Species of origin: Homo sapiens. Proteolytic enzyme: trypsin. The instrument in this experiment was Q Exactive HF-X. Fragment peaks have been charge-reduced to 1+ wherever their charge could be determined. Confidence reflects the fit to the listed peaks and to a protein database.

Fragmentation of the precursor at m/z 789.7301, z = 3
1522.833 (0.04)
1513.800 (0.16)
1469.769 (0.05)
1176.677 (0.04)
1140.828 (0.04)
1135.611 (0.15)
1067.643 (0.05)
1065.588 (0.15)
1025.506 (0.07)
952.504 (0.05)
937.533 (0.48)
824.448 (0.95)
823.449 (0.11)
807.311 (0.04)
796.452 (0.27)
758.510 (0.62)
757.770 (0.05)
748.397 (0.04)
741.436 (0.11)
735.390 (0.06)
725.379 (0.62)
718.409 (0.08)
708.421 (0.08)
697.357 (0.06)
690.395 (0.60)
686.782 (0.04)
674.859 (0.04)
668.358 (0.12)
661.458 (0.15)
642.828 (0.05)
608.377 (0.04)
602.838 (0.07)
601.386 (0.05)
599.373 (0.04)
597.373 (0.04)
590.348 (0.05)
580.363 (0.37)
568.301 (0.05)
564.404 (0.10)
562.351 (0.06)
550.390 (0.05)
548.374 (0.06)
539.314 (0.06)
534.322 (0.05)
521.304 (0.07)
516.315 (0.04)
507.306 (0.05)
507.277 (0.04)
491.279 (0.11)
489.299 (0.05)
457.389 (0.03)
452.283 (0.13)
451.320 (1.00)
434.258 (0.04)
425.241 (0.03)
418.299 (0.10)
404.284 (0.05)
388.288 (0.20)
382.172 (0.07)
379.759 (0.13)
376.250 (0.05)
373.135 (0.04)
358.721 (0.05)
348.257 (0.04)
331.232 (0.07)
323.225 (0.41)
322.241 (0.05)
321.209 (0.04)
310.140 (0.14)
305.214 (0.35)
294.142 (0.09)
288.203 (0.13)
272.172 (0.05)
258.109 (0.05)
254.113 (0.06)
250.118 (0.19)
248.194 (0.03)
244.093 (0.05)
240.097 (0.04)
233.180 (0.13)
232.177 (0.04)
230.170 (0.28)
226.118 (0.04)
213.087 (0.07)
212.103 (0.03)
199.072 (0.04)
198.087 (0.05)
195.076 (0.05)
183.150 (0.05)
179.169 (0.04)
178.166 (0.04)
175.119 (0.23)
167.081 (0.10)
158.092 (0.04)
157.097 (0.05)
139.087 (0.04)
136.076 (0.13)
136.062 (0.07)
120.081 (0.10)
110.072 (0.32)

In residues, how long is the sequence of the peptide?
The peptide has 15 residues.

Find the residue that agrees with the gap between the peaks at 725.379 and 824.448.
They sit 99.069 apart, and that matches valine (V) (residue mass 99.068).

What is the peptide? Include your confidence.
1. [TMTpro]-FSEGVLQS[Phospho]PSQDQEK[TMTpro]	98%

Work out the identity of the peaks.
- y1, 451.320
- b5, 824.448
- b4, 725.379
- b6, 937.533
- y2, 580.363
- tag ion, 305.214
- a5, 796.452
- b7, 1065.588
- b1, 452.283
- b3, 668.358
- y4, 823.449
- Imm-F, 120.081
- y3, 708.421
- b2-18, 521.304
- b2, 539.314
- y2-18, 562.351
- y7^2, 568.301
- internal DQE, 373.135

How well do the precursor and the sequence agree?
We calculate m/z 789.7290, so the error is +1.4 ppm.